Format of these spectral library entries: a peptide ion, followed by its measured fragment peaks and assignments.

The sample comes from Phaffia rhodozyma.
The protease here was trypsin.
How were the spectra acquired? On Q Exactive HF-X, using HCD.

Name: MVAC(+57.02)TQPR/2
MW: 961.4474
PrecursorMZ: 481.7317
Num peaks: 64
110.072 41
115.050 40
115.087 38
120.081 365
127.087 35
129.102 163
130.086 47
136.076 41
147.113 101
155.081 33
156.077 24
158.100 132
173.129 39
174.058 30
175.119 103 y1
191.118 68
198.124 32
201.069 48
203.121 452 a2
217.133 134
217.688 25
219.080 50
226.118 105
231.116 115 b2
232.140 138
245.129 58
247.074 96
248.161 59
255.145 29 y2-NH3
272.172 47 y2
321.189 47
345.224 145
349.700 38
351.182 62
359.193 25
372.188 25
375.174 27
391.195 30
399.708 107
400.201 188
402.246 46
408.714 999
410.170 24
410.669 25
424.238 29
424.718 40
453.228 28
490.261 55
501.277 79 y4
587.362 97
591.309 285
652.294 35
661.307 99 y5
684.329 26
698.394 30
701.357 66
702.342 153
716.406 173
719.368 224
732.345 499 y6
742.399 37
743.402 50
816.420 170
831.429 305
Probability correct: 99%

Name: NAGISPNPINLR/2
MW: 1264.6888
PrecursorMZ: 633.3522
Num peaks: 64
110.072 337
114.043 97
120.081 317
129.103 341
136.076 165
147.113 144
158.092 311 a2
159.076 194
166.061 135
171.113 104
171.149 98
175.119 271 y1
178.711 93
186.087 983 b2
212.102 99
217.974 148
235.119 122
243.084 102
243.109 733 b3
244.092 165
251.149 96
256.950 96
284.101 100
285.135 115
288.118 273
295.516 118
301.129 323
301.186 247
341.811 101
342.598 92
354.177 117
356.192 128 b4
357.176 133
402.105 91
412.243 123 y7²⁺
497.308 296
551.226 135
551.768 110
578.983 93
601.777 95
609.302 101
610.782 125
612.381 251 y5
713.035 114
713.297 90
714.861 126
721.896 127
747.309 132
749.429 143
765.316 117
823.479 799 y7
846.375 113
864.392 125
902.252 108
904.849 120
905.242 91
910.510 999 y8
965.466 127
1023.591 115 y9
1080.611 193 y10
1130.605 163
1178.704 103
1179.257 94
1181.559 113
Probability correct: 99%